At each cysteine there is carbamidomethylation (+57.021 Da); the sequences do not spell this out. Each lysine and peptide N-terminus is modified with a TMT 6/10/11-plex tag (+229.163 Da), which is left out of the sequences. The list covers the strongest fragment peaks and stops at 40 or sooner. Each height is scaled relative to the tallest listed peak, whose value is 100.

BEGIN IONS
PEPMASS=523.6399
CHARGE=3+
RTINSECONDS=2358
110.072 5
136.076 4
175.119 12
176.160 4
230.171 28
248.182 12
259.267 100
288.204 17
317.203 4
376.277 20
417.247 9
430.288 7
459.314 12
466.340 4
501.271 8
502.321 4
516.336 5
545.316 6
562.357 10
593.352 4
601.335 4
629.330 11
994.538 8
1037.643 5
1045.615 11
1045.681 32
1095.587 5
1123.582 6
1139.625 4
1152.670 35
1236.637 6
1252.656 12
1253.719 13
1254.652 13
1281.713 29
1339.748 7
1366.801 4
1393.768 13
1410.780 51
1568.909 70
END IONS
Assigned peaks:
m/z 175.119: y1
m/z 288.204: y2
m/z 417.247: y3
m/z 1139.625: y7
m/z 317.203: b1
m/z 430.288: b2
m/z 593.352: b3
m/z 1037.643: b5
m/z 1152.670: b6
m/z 1281.713: b7
m/z 1253.719: a7
m/z 1568.909: parent
m/z 136.076: imm. Y
m/z 230.171: cleaved tag
Shortlist:
1) SLYSKDELR | 0.99
Chemical formula: C64[13C]8H119N15[15N]2O21; Error: +0.2 ppm; Intensity explained: 39%; Backbone bonds with an ion: 7 of 8; Stretches of unproven order: S4-K5

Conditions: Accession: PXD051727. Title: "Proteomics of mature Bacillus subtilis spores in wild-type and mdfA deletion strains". Biological source: Bacillus subtilis PY79. The sample: strain: PY79; material: mature spores; extract: high pH reversed-phase peptide fraction; fraction: 4. Proteins were subjected to digestion with trypsin. Mass spectrometer: Orbitrap Fusion.